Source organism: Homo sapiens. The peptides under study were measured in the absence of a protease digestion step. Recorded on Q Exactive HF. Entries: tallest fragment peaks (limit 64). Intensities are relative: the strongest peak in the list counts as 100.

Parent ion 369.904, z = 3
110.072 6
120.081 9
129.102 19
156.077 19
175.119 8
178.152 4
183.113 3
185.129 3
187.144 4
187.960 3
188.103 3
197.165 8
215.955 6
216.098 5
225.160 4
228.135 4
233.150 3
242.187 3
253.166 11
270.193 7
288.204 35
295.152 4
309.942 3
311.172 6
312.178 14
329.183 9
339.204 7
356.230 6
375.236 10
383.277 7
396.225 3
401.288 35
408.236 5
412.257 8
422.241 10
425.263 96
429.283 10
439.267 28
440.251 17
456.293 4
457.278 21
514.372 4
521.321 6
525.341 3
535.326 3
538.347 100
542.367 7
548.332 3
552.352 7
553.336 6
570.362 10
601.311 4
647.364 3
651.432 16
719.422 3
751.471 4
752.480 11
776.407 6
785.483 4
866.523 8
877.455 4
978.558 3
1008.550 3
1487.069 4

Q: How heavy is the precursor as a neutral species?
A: 1106.690 Da, found by subtracting 1.00728 from the m/z and multiplying the difference by 3.

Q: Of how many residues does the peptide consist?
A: Residues: 9.

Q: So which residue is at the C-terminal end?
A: Histidine (H)

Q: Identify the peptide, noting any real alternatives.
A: KLNTLILRH (prob. 99%)

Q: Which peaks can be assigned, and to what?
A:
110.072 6 immonium H
120.081 9 unassigned
129.102 19 unassigned
156.077 19 y1
175.119 8 unassigned
178.152 4 unassigned
183.113 3 unassigned
185.129 3 unassigned
187.144 4 unassigned
187.960 3 unassigned
188.103 3 internal-NT-CO
197.165 8 unassigned
215.955 6 unassigned
216.098 5 internal-NT
225.160 4 b2-NH3
228.135 4 internal-LN
233.150 3 unassigned
242.187 3 b2
253.166 11 unassigned
270.193 7 internal-LR
288.204 35 unassigned
295.152 4 y2-NH3
309.942 3 unassigned
311.172 6 internal-LNT-H2O
312.178 14 y2
329.183 9 internal-LNT
339.204 7 b3-NH3
356.230 6 b3
375.236 10 unassigned
383.277 7 internal-ILR
396.225 3 unassigned
401.288 35 unassigned
408.236 5 y3-NH3
412.257 8 unassigned
422.241 10 unassigned
425.263 96 y3
429.283 10 a4
439.267 28 b4-H2O
440.251 17 b4-NH3
456.293 4 unassigned
457.278 21 b4
514.372 4 unassigned
521.321 6 y4-NH3
525.341 3 unassigned
535.326 3 unassigned
538.347 100 y4
542.367 7 a5
548.332 3 unassigned
552.352 7 b5-H2O
553.336 6 b5-NH3
570.362 10 b5
601.311 4 unassigned
647.364 3 unassigned
651.432 16 y5
719.422 3 unassigned
751.471 4 unassigned
752.480 11 y6
776.407 6 unassigned
785.483 4 unassigned
866.523 8 y7
877.455 4 unassigned
978.558 3 unassigned
1008.550 3 unassigned
1487.069 4 unassigned

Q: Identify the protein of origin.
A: Amphoterin-induced protein 2 (AMIGO2, Q86SJ2), residues 94 to 102.

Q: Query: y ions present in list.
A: y1, y2, y3, y4, y5, y6 and y7.

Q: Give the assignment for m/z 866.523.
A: That's y7 at m/z 866.523, in other words the last 7 residues (NTLILRH), charge 1+.